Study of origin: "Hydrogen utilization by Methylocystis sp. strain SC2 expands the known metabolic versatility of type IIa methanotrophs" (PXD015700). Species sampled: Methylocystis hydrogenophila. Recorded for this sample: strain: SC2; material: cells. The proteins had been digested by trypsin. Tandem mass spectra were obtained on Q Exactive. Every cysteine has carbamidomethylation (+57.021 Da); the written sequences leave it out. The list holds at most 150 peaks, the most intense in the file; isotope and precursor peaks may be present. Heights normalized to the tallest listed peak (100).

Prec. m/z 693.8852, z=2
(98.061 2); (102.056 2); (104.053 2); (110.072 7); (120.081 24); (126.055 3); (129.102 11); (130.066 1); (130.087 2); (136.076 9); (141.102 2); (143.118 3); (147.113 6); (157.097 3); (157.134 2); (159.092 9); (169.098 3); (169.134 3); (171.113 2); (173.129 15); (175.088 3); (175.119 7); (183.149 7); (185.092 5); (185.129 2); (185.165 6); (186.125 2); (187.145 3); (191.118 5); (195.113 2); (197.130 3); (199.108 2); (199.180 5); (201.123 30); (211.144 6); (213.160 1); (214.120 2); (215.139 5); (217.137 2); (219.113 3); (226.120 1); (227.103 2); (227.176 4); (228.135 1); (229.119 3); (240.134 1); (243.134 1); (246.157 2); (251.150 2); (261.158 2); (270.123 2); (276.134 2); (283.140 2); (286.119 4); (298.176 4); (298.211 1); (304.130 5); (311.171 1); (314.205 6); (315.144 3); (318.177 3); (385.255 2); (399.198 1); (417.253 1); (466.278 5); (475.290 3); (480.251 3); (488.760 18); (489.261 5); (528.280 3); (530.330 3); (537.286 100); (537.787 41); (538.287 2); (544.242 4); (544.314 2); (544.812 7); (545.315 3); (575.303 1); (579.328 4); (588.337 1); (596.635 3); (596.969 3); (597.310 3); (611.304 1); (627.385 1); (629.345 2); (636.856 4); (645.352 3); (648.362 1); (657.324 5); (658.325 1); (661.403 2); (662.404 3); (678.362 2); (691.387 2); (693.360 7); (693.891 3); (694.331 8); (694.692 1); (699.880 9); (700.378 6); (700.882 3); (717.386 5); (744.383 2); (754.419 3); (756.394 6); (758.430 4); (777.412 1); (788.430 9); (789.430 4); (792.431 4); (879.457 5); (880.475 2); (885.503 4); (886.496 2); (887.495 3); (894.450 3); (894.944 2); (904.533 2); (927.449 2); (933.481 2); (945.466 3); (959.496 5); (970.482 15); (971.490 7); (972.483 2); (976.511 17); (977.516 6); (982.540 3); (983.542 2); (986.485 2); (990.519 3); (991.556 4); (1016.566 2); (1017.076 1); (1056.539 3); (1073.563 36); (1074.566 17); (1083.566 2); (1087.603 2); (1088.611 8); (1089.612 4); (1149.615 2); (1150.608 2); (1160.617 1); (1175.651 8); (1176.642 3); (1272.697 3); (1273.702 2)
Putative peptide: SLIPPSFDIVGNK (confident, 99%)
Calculated mass: 1385.7555 Da; Precursor error: +0.3 ppm; Cleavages seen: 10 of 12; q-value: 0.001; Order not shown by the fragments: S1-L2, I9-V10
Marked peaks:
537.286: y10 2+
537.787: y10 2+ isotope
1073.563: y10
201.123: b2
120.081: F immonium
488.760: y9 2+
976.511: y9
1074.566: y10 isotope
173.129: a2
129.102: y1-H2O
183.149: IP-CO internal
314.205: b3
211.144: IP internal
977.516: y9 isotope
185.165: IV-CO internal
147.113: y1
185.092: PS internal
657.324: PPSFDI internal
879.457: y8
489.261: y9 2+ isotope
199.180: LI-CO internal
227.176: LI internal
544.242: PPSFD internal
792.431: y7
229.119: DI internal
318.177: y3
157.097: VG internal
1056.539: y10-NH3
530.330: y5
528.280: y10-H2O 2+
645.352: y6
261.158: y2
130.087: y1-NH3
195.113: PP internal
538.287: y10 2+ 2nd isotope
213.160: IV internal
658.325: PPSFDI internal isotope